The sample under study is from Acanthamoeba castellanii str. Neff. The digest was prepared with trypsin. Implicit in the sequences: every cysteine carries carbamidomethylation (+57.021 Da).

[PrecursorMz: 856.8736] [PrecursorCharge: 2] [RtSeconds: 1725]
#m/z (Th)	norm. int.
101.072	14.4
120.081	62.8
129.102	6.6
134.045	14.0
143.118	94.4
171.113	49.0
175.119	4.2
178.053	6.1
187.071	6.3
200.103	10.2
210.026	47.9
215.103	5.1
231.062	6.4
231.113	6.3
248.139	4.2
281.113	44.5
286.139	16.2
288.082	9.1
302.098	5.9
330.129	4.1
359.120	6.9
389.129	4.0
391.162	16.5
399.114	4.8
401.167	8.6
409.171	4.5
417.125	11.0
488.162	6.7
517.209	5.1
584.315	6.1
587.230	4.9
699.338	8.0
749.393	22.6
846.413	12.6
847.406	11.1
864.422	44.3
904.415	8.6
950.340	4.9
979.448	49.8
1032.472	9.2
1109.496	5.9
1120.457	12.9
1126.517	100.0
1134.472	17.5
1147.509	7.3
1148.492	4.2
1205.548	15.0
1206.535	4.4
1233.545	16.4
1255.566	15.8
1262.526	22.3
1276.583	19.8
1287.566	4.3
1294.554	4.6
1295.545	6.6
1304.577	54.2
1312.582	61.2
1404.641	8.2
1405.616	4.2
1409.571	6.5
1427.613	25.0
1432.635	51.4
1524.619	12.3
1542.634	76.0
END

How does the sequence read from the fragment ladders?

The 2+ precursor ion, m/z 856.8736, has neutral mass 1711.733 Da.

y fragments, read from the C-terminus, starting with one water and one proton (19.018):
y1 134.045: +115.027 = D
y2 281.113: +147.068 = F
y3 409.171: +128.058 = Q
y ion 749.393: +340.222 = an unresolved gap
y ion 864.422: +115.029 = D
y ion 979.448: +115.026 = D
y ion 1126.517: +147.069 = F
y ion 1255.566: +129.049 = E
y ion 1312.582: +57.016 = G
y ion 1427.613: +115.031 = D
y ion 1542.634: +115.021 = D
End of the y ladder to MH+: 170.11 = maybe A + V, or G + L/I; order not shown

For the b series, read from the N-terminus and start from a proton (1.007):
b2 171.113: +170.106 = maybe A + V, or G + L/I; order not shown
b3 286.139: +115.026 = D
b4 401.167: +115.028 = D
b ion 587.230: +186.063 = maybe W, or A + D, or E + G; order not shown
b ion 1120.457: +533.227 = an unresolved gap
b ion 1233.545: +113.088 = L/I
b ion 1304.577: +71.032 = A
b ion 1432.635: +128.058 = Q
Delta (MH+ - H2O - last b): 262.09 = maybe D + F, or M + M; order not shown

The complement of y 749.393 lies 156.10 from b 1120.457: R

Result: {170.106}DDGEFDDRLAQFD, incomplete where a mass is shown. Leu and Ile weigh the same, so both are written L.

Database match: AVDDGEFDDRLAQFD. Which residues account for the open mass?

The gap of 170.106 is AV, calculated 170.106.
Calculated mass 1711.733 Da; observed 1711.733 Da.

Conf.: 0.99
Fragment ions: [(134.045, "y1"), (281.113, "y2"), (409.171, "y3"), (749.393, "y6"), (864.422, "y7"), (979.448, "y8"), (1126.517, "y9"), (1255.566, "y10"), (1312.582, "y11"), (1427.613, "y12"), (1542.634, "y13"), (171.113, "b2"), (286.139, "b3"), (401.167, "b4"), (587.230, "b6"), (1120.457, "b10"), (1233.545, "b11"), (1304.577, "b12"), (1432.635, "b13"), (391.162, "y3-H2O"), (846.413, "y7-H2O"), (1109.496, "y9-NH3"), (1295.545, "y11-NH3"), (1524.619, "y13-H2O"), (143.118, "a2"), (1205.548, "a11"), (1276.583, "a12"), (1404.641, "a13"), (187.071, "internal GE"), (200.103, "internal AQ"), (215.103, "internal VD"), (231.062, "internal DD"), (288.082, "internal DDG"), (302.098, "internal DGE"), (330.129, "internal VDD"), (417.125, "internal DDGE"), (101.072, "imm. Q"), (120.081, "imm. F")]